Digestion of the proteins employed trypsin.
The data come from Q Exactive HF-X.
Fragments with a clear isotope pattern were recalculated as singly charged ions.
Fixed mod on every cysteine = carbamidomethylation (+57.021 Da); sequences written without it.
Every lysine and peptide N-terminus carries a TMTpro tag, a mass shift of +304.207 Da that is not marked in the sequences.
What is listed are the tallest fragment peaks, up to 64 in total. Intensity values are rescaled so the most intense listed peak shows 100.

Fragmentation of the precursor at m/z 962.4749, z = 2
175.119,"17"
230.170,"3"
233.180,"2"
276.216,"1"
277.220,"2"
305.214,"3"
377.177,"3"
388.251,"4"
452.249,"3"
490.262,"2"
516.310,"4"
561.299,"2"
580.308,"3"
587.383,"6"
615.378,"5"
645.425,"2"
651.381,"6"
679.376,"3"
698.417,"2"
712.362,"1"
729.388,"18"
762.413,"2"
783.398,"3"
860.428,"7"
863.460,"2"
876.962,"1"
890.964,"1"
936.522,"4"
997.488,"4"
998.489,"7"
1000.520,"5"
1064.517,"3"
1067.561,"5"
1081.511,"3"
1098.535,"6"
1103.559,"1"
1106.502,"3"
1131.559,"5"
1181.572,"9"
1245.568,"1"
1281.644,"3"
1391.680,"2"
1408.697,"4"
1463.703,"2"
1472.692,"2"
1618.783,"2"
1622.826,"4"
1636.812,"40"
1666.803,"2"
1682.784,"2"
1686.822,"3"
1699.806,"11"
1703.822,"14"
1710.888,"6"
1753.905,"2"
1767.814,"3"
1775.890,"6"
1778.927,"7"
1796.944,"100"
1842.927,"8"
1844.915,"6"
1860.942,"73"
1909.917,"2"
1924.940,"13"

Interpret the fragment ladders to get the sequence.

Neutral mass 1922.935 Da (precursor m/z 962.4749, 2+).

y ions: C-terminus first, starting mass water plus a proton (19.018):
y1 175.119: +156.101 = R
y3 377.177: +202.058 = a gap consistent with A + M, or D + S
y4 490.262: +113.085 = L/I
y5 561.299: +71.037 = A
y7 729.388: +168.089 = a gap consistent with A + P
y8 860.428: +131.040 = M
y9 997.488: +137.060 = H
y10 1098.535: +101.047 = T
y11 1245.568: +147.033 = M(+15.99)
y13 1472.692: +227.124 = a gap consistent with A + R, or L/I + N, or Q + V
From the final y ion to the full peptide (MH+): 451.25 = M(+15.99) with the terminal +304.21

For the b series, read from the N-terminus and start from a proton (1.007):
b1 452.249: +451.242 = M(+15.99) with the terminal +304.21
b2 580.308: +128.059 = Q
b3 679.376: +99.068 = V
b? 1064.517: +385.141 = an unresolved gap

These steps get as far as M[Oxidation]QVM[Oxidation]THM<168.089>AL<202.058>R, leaving the gaps open. I and L are not distinguished.

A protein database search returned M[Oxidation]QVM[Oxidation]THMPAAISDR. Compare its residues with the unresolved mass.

- PA: calculated 168.090, observed 168.089
- SD: calculated 202.059, observed 202.058
Total: 1922.934 Da calculated, 1922.935 Da from the precursor.

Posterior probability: 99%
Fragment ions: 729.388 = y7; 175.119 = y1; 1181.572 = y11-CH4SO; 860.428 = y8; 651.381 = a3; 1098.535 = y10; 1000.520 = b6-CH4SO; 615.378 = b3-CH4SO; 1131.559 = b7-CH4SO; 516.310 = b2-CH4SO; 1408.697 = y13-CH4SO; 997.488 = y9; 452.249 = b1; 377.177 = y3; 580.308 = b2; 305.214 = cleaved tag; 679.376 = b3; 1081.511 = y10-NH3; 1064.517 = b6; 863.460 = b5-CH4SO; 490.262 = y4; 762.413 = b4-CH4SO; 561.299 = y5; 1472.692 = y13; 1245.568 = y11; 712.362 = y7-NH3